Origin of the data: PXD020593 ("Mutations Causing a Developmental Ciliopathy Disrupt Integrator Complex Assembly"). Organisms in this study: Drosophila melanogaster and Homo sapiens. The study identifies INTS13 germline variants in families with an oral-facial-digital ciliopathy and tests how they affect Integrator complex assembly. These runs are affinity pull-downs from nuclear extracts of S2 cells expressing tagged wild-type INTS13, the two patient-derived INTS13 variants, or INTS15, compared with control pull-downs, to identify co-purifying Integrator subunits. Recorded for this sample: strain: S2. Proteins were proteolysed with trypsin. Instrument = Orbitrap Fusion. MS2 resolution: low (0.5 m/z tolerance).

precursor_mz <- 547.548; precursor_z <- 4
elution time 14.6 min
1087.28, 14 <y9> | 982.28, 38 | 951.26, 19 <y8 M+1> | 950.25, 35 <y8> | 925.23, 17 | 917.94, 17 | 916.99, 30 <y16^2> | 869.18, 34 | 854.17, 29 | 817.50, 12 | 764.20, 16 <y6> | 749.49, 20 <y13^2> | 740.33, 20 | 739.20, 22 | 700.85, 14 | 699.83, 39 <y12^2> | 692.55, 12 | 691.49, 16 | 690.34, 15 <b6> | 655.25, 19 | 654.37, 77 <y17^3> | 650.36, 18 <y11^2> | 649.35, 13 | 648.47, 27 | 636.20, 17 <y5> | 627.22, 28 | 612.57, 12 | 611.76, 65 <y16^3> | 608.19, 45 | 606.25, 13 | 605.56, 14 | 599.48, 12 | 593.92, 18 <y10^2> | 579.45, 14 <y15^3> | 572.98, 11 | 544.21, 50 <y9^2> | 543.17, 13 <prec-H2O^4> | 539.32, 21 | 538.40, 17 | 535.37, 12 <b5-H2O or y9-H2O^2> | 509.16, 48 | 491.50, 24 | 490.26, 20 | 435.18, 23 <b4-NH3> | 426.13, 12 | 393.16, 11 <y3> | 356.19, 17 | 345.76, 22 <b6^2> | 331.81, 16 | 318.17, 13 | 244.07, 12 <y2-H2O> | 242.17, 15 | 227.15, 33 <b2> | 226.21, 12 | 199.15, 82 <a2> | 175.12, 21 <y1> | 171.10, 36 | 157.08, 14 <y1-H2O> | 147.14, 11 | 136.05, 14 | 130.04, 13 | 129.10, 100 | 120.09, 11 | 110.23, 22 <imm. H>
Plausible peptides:
1) LLKPTHVVLVHGEQNEMSR	near certain
PTMs: none
Chemical formula: C95H159N29O28S
Backbone bonds with an ion: 13 of 18
Protein: Cleavage and polyadenylation specificity factor 73 (Cpsf73, Q9VE51)
Measured neutral mass: 2186.163 Da
Order not fixed by the main ion series: T5-H6, G12-E13, N15-E16, M17-S18